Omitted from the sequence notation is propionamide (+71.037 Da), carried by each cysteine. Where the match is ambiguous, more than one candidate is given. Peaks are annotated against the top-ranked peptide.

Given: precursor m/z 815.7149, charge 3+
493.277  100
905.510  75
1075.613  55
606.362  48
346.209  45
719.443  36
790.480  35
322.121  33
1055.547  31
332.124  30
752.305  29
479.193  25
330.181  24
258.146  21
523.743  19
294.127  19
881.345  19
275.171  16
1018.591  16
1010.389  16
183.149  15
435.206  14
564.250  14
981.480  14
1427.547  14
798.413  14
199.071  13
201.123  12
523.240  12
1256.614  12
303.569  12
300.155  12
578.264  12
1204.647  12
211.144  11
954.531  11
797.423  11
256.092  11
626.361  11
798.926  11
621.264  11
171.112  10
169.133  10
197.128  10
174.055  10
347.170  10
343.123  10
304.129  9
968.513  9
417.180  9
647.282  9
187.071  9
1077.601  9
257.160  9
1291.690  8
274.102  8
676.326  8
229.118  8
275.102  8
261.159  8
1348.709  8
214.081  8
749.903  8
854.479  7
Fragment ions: y2 (275.171) | y3 (346.209) | y4 (493.277) | y5 (606.362) | y6 (719.443) | y7 (790.480) | y8 (905.510) | y9 (1018.591) | y10 (1075.613) | y11 (1204.647) | y12 (1291.690) | y13 (1348.709) | b2 (322.121) | b3 (435.206) | b4 (564.250) | b5 (621.264) | b6 (752.305) | b7 (881.345) | b8 (1010.389) | b13 (1427.547) | y2-H2O (257.160) | y2-NH3 (258.146) | a2 (294.127) | int GL (171.112) | int EG (187.071) | int LD-CO (201.123) | int LD (229.118) | int ESG-H2O (256.092) | int IF (261.159) | int ESG (274.102) | int LEG (300.155) | int FAQ (347.170) | int CLE (417.180)
Sequence: FCLEGMEESGSEGLDALIFAQK
How sure: 99%
Next best: none in contention
Formula: C106H165N25O37S2 | Calculated mass: 2444.1240 Da | Share of listed intensity explained: 65% | Protein's organism: Bos taurus | Residues the ladder does not order: F1-C2, Q21-K22

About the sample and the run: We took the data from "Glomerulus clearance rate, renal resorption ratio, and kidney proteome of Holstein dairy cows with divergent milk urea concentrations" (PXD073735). The sample was taken from Bos taurus. The sample: strain: German Holstein; material: kidney cortex and medulla; medium: total mixed ration, 15% crude protein. The proteins were cleaved with trypsin. Spectra were acquired on Q Exactive HF.